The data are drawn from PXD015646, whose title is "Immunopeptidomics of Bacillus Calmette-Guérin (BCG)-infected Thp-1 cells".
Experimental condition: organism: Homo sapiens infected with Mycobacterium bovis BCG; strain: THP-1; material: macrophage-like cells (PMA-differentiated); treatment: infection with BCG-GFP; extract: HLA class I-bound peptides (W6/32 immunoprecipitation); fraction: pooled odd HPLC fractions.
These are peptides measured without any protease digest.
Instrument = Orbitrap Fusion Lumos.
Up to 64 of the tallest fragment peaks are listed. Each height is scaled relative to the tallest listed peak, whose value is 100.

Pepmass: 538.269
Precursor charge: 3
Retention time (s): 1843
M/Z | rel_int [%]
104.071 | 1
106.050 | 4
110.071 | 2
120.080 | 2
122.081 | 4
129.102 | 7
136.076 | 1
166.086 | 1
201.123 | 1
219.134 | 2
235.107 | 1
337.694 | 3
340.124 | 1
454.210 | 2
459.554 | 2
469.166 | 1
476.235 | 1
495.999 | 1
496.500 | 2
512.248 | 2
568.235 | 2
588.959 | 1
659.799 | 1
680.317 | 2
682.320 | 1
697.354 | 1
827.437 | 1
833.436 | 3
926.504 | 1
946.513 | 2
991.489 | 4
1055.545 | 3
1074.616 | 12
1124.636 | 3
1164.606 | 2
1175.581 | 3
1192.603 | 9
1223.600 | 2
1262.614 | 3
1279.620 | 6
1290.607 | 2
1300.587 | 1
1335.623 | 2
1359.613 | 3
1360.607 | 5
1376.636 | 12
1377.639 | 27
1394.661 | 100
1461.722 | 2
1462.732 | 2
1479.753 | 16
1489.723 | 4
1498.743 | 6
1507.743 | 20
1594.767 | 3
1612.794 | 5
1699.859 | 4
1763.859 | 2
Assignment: NGERIEKVEHSDLS
Match confidence: secure, 99%
Next best: n/a
Monoisotopic mass: 1611.7853 Da
Share of listed intensity explained: 66%
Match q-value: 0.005
Measured neutral mass: 1611.785 Da
Residues the ladder does not order: G2-K7, S11-D12
Marked peaks:
- b_12+, 1394.661
- b_12-NH3+, 1377.639
- b_13+, 1507.743
- a_13+, 1479.753
- b_10+, 1192.603
- y_13+, 1498.743
- p+, 1612.794
- y_1+, 106.050
- b_13-H2O+, 1489.723
- b_9+, 1055.545
- b_11-NH3+, 1262.614
- b_10-NH3+, 1175.581
- imm(H), 110.071
- a_10+, 1164.606
- y_2+, 219.134
- b_8+, 926.504
- internal HSD, 340.124
- internal EHSD, 469.166
- y_2-H2O+, 201.123
- b_7+, 827.437
- b_6-NH3+, 682.320